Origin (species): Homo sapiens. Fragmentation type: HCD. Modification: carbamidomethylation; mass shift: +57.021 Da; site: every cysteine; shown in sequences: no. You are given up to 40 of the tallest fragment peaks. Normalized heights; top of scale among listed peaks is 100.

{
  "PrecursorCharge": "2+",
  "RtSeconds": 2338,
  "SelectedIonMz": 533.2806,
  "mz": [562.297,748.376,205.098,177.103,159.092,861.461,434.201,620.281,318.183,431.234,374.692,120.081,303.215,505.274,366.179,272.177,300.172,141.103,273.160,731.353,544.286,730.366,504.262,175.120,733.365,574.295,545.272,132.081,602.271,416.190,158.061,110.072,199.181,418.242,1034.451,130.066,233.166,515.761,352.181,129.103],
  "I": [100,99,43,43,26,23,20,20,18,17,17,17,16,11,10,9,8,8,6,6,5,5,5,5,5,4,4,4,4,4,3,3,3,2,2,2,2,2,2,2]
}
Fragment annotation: 303.215 [y2], 418.242 [y3], 505.274 [y4], 562.297 [y5], 748.376 [y6], 374.692 [y6(2+)], 861.461 [y7], 431.234 [y7(2+)], 205.098 [b2], 318.183 [b3], 504.262 [b4], 129.103 [y1-18], 544.286 [y5-18], 545.272 [y5-17], 730.366 [y6-18], 731.353 [y6-17], 366.179 [y6-17(2+)], 300.172 [b3-18], 177.103 [a2], 416.190 [int GSDR], 120.081 [immonium F], 159.092 [immonium W]
Possible sequences:
#1 GFLWGSDRK | 99%
Modifications: none
Molecular formula: C49H72N14O13
Mass error: +5.9 ppm
Matched intensity: 82%
Bond coverage: 6 of 8
Source protein: KN motif and ankyrin repeat domain-containing protein 4 (KANK4, Q5T7N3)
Protein positions: 521-529
Protein's organism: Homo sapiens
Stretches of unproven order: G1-F2, R8-K9